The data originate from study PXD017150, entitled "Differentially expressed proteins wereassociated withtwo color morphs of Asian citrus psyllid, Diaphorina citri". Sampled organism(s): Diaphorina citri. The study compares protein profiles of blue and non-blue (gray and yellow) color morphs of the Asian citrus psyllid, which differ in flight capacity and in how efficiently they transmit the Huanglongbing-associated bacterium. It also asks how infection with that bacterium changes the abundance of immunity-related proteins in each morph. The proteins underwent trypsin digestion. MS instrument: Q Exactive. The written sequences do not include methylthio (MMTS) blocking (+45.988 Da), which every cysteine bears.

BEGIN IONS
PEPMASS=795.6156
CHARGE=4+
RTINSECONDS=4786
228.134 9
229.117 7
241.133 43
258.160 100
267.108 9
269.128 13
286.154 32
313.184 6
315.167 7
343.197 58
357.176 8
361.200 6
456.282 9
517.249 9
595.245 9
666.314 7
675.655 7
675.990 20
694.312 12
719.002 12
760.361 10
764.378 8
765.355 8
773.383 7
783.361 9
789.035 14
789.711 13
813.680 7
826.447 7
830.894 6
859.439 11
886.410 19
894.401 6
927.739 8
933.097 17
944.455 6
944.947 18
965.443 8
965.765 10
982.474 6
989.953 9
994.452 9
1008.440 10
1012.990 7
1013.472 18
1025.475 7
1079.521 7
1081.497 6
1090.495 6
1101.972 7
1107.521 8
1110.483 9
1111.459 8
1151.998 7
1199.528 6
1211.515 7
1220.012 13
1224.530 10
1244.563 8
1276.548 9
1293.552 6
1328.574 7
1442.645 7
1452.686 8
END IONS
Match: WVLN(+0.98)GDGHVASEFAEGGPCTFVHEHLPIN (likely, 70%); another sequence or form (long shot, 30%)
Identified fragments: 228.134 -> y2-H2O+ | 229.117 -> y2-NH3+ | 258.160 -> a2+ | 286.154 -> b2+ | 343.197 -> y3+ | 456.282 -> y4+ | 517.249 -> b10-NH3++ | 859.439 -> y7+ | 927.739 -> y26+++ | 965.443 -> y27+++ | 1111.459 -> b21++ | 1151.998 -> b22-H2O++ | 1452.686 -> y12+